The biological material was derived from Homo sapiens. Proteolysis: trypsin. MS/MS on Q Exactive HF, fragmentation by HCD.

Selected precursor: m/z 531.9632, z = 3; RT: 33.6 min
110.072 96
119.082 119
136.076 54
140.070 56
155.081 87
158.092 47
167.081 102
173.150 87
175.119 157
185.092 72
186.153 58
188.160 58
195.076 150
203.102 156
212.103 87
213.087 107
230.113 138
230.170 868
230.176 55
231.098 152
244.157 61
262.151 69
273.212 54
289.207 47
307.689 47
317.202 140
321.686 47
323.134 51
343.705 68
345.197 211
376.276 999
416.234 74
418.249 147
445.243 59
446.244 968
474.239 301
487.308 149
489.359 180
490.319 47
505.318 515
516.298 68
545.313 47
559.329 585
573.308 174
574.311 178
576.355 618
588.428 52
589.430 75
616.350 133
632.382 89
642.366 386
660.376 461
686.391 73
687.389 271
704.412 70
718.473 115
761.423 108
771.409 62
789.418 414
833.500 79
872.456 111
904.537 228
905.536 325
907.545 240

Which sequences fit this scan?
[TMT6plex]-SELTETQAEK[TMT6plex]
Confidence in the match: confident, 99%

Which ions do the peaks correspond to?
376.28 -> y1, 446.24 -> b2, 230.17 -> tag ion, 576.36 -> y3, 559.33 -> b3, 505.32 -> y2, 660.38 -> b4, 789.42 -> b5, 642.37 -> b4-H2O, 687.39 -> y4-NH3, 203.10 -> internal TE-CO, 231.10 -> internal TE, 487.31 -> y2-H2O, 418.25 -> a2, 317.20 -> b1, 230.11 -> internal TQ, 872.46 -> b6-H2O, 761.42 -> a5, 213.09 -> internal TE-H2O, 632.38 -> a4, 212.10 -> internal TQ-H2O, 704.41 -> y4, 343.71 -> y4-H2O++, 771.41 -> b5-H2O, 244.16 -> y2-H2O++, 289.21 -> a1